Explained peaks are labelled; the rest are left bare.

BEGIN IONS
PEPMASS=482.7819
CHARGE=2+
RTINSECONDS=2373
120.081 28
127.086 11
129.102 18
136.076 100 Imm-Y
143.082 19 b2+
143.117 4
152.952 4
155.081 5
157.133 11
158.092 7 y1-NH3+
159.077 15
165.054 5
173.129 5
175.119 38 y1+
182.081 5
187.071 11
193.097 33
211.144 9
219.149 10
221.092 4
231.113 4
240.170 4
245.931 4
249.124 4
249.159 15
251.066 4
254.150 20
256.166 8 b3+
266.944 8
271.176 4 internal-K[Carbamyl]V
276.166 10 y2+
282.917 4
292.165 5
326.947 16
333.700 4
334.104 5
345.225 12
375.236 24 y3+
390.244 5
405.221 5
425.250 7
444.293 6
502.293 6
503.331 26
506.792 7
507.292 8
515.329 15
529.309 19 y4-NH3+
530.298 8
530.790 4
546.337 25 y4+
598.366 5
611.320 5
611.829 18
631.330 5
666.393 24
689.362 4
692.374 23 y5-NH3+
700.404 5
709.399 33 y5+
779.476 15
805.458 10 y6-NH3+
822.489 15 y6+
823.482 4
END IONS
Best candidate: AALYK[Carbamyl]VTR
Probability correct: 0.90
Modifications: carbamylation on K5; Chemical formula: C43H73N13O12; Calculated mass: 963.5502 Da; Precursor mass error: -1.0 ppm; Backbone bonds with an ion: 6 of 7; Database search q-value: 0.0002; Protein: Histone deacetylase interacting domain-containing protein (PTSG_10955, F2USA2); Residues: 1345-1352; Taxon: Salpingoeca rosetta

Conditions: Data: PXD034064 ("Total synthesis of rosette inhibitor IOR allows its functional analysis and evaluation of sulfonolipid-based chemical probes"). Digested with trypsin.